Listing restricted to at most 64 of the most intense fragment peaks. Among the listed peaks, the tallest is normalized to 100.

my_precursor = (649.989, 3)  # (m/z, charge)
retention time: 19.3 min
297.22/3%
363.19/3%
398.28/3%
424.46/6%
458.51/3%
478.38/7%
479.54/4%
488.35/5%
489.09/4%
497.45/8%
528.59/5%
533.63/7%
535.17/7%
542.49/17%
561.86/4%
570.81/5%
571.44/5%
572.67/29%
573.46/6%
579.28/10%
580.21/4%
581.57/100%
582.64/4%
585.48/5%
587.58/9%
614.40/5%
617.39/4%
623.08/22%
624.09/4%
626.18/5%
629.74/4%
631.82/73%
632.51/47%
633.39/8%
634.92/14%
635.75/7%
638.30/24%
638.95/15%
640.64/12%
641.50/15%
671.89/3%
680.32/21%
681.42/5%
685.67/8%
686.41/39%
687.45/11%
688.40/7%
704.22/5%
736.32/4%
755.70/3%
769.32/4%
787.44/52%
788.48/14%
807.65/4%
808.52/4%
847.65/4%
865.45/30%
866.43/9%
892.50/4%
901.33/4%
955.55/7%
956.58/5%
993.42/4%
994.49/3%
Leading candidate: VKDTEITPAQGQTTDSEK (confidence 99%)
PTMs: none
Formula: C80H134N22O34
Monoisotopic mass: 1946.9433 Da
Bond coverage: 8 of 17
Neutral mass: 1946.945 Da
Fragment ions: y11++ 581.57, y12++ 631.82, b7 787.44, b6 686.41, y8 865.45, y6 680.32, b10++ 542.49, b7 isotope 788.48, b12++ 634.92, b6 isotope 687.45, y5 579.28, y8 isotope 866.43, y9++ 497.45, b9 955.55, b11++ 570.81, y6 isotope 681.42, b9 isotope 956.58, y5 isotope 580.21, y9 993.42, y9 isotope 994.49, y3 363.19

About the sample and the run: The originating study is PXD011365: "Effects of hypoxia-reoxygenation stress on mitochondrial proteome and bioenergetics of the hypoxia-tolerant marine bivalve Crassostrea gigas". Taxonomy: Magallana gigas. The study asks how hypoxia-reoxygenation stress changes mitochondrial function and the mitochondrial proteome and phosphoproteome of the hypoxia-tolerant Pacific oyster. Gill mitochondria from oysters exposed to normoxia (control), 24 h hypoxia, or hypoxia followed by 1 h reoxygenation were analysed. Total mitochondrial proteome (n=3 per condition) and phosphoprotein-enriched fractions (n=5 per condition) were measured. Conditions of this sample: material: gill mitochondria. Proteolytic enzyme: trypsin. The technique used to fragment the peptides was CID. Fragment tolerance: 0.5 m/z.